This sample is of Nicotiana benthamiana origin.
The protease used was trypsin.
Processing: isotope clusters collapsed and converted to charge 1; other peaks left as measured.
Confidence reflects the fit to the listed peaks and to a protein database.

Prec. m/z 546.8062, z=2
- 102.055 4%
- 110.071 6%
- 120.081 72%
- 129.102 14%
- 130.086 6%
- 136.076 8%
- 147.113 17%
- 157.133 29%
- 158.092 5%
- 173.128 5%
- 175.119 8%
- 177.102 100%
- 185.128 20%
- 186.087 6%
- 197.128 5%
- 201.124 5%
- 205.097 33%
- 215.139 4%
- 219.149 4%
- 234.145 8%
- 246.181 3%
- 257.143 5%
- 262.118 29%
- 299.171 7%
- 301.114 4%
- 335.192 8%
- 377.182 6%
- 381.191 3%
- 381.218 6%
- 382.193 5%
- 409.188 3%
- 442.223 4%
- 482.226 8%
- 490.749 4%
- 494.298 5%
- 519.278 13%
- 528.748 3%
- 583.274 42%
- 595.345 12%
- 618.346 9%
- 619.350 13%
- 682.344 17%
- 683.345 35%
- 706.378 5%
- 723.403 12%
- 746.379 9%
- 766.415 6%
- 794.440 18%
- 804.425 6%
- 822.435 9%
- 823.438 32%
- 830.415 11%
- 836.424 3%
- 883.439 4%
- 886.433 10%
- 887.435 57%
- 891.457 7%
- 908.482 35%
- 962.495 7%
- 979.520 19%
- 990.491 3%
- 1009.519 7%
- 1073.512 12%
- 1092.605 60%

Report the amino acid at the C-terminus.
Lysine (K)

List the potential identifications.
LANAQTLFSK
Match confidence: 0.99

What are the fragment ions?
120.081 imm. F | 1092.605 p | 908.482 y8 | 157.133 a2 | 185.128 b2 | 979.520 y9 | 794.440 y7 | 147.113 y1 | 129.102 y1-H2O | 723.403 y6 | 595.345 y5 | 234.145 y2 | 299.171 b3 | 962.495 y9-NH3 | 891.457 y8-NH3 | 130.086 y1-NH3 | 706.378 y6-NH3 | 494.298 y4

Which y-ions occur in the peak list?
y1, y2, y4, y5, y6, y7, y8 and y9.